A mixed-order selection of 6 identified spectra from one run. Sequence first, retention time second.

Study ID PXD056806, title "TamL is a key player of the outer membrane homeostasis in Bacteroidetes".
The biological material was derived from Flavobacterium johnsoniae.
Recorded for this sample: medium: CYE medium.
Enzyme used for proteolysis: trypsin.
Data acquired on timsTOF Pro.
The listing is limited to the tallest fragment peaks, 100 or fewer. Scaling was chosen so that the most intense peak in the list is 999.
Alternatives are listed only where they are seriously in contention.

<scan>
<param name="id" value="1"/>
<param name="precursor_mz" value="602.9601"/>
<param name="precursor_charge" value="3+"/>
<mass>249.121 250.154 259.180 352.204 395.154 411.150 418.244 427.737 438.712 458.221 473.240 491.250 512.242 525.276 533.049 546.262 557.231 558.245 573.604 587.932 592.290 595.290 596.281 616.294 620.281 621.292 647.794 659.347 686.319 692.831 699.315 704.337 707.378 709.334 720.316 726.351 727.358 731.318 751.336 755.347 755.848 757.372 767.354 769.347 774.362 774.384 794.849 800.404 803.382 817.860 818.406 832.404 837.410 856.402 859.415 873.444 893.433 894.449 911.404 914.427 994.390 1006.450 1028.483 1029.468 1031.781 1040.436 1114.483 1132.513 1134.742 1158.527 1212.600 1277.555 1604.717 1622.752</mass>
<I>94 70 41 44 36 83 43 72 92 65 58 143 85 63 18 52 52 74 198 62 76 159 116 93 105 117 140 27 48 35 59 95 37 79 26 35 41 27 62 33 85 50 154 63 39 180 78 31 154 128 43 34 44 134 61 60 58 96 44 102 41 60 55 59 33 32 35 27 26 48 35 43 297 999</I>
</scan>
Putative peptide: ALNTLHENFFEENTK [almost certain, 99%]
Labelled peaks:
* 491.25 = y4
* 620.28 = y5
* 767.35 = y6
* 914.43 = y7
* 1028.48 = y8
* 647.79 = y10^2+
* 704.34 = y11^2+
* 1622.75 = y13
* 893.43 = b8
* 473.24 = y4-H2O
* 1277.56 = y10-NH3
* 1604.72 = y13-H2O
* 859.42 = y14-H2O^2+
* 438.71 = b8-NH3^2+
* 512.24 = b9-NH3^2+
Elution time: 54.0 minutes

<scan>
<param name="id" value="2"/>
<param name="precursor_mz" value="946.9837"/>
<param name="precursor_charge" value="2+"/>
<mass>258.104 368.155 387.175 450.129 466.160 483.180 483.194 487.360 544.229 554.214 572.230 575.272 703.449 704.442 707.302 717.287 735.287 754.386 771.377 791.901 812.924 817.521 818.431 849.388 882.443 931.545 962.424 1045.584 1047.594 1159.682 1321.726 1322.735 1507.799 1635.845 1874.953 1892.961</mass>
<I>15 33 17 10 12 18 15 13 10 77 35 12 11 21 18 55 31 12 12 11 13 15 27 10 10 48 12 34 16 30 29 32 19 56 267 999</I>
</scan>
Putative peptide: EQQDAYINDISEVIKK [almost certain, 99%]
Labelled peaks:
* 487.36 = y4
* 703.45 = y6
* 931.55 = y8
* 1045.58 = y9
* 1321.73 = y11
* 1507.80 = y13
* 1635.85 = y14
* 818.43 = y14^2+
* 258.10 = b2
* 572.23 = b5
* 735.29 = b6
* 962.42 = b8
* 368.16 = b3-H2O
* 483.18 = b4-H2O
* 554.21 = b5-H2O
* 717.29 = b6-H2O
* 707.30 = a6
* 1892.96 = prec
* 1322.74 = y11 isotope
Elution time: 65.5 minutes

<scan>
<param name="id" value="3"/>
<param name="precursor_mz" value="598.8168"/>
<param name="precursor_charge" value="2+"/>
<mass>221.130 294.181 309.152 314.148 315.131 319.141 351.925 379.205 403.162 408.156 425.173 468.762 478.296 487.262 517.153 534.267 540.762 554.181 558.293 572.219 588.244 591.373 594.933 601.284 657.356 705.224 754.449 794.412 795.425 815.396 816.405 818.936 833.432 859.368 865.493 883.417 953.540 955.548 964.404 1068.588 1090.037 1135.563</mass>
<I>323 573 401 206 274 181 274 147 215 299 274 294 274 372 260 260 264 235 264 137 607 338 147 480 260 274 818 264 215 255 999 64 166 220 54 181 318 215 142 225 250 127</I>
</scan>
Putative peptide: ENAQYLIAFK [almost certain, 99%]
Labelled peaks:
* 294.18 = y2
* 478.30 = y4
* 754.45 = y6
* 953.54 = y8
* 315.13 = b3
* 865.49 = y7-NH3
* 468.76 = y8-NH3^2+
* 425.17 = b4-H2O
* 588.24 = b5-H2O
* 815.40 = b7-NH3
* 314.15 = internal-NAQ
Elution time: 61.3 minutes

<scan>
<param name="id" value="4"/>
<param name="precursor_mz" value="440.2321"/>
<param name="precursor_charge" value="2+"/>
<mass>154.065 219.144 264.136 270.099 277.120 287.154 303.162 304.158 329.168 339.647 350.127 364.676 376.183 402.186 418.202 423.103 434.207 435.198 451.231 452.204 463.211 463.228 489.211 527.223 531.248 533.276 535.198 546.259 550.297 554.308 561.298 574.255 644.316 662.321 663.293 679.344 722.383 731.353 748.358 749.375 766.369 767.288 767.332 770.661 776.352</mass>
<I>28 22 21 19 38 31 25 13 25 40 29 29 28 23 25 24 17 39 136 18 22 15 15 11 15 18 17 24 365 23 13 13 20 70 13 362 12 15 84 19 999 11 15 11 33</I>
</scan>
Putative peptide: ISEVFER [almost certain, 99%]
Labelled peaks:
* 304.16 = y2
* 451.23 = y3
* 550.30 = y4
* 679.34 = y5
* 766.37 = y6
* 434.21 = y3-NH3
* 533.28 = y4-NH3
* 662.32 = y5-NH3
* 748.36 = y6-H2O
* 277.12 = internal-FE
* 376.18 = internal-EVF
Elution time: 28.4 minutes

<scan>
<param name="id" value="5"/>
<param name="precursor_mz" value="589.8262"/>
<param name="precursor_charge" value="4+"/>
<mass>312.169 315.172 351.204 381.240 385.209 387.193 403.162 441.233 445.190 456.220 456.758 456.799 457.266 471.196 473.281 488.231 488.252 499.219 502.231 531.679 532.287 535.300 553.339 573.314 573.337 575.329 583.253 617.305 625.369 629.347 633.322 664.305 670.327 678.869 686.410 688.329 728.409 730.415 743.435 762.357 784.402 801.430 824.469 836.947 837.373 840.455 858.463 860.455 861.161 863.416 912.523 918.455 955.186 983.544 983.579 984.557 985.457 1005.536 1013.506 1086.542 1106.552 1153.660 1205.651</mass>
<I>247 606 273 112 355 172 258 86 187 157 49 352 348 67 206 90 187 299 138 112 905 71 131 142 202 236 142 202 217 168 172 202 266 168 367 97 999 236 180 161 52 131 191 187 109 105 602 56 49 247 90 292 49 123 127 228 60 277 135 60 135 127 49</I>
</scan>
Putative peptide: RLDFPVLAAPAVTFGDITEVPK [almost certain, 99%]
Labelled peaks:
* 573.31 = y5
* 686.41 = y6
* 801.43 = y7
* 858.46 = y8
* 1005.54 = y9
* 1106.55 = y10
* 1205.65 = y11
* 532.29 = b4
* 629.35 = b5
* 315.17 = b5^2+
* 728.41 = b6
* 912.52 = b8
* 983.58 = b9
* 784.40 = y7-NH3
* 840.46 = y8-H2O
* 678.87 = y13-NH3^2+
* 824.47 = b7-NH3
Elution time: 79.9 minutes

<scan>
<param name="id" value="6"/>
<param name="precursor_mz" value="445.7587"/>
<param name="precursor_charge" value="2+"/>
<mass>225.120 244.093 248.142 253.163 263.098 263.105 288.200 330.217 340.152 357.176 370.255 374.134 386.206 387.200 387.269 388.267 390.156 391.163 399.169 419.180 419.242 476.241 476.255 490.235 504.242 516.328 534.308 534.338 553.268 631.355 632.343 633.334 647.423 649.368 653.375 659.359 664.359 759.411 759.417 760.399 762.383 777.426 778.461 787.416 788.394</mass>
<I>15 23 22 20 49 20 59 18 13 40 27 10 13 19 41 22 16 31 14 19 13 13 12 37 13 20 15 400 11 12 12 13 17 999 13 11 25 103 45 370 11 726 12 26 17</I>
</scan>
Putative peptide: NEIFVLR [highly likely, 90%]
Labelled peaks:
* 288.20 = y2
* 387.27 = y3
* 534.34 = y4
* 647.42 = y5
* 244.09 = b2
* 357.18 = b3
* 504.24 = b4
* 516.33 = y4-H2O
* 340.15 = b3-NH3
Elution time: 71.5 minutes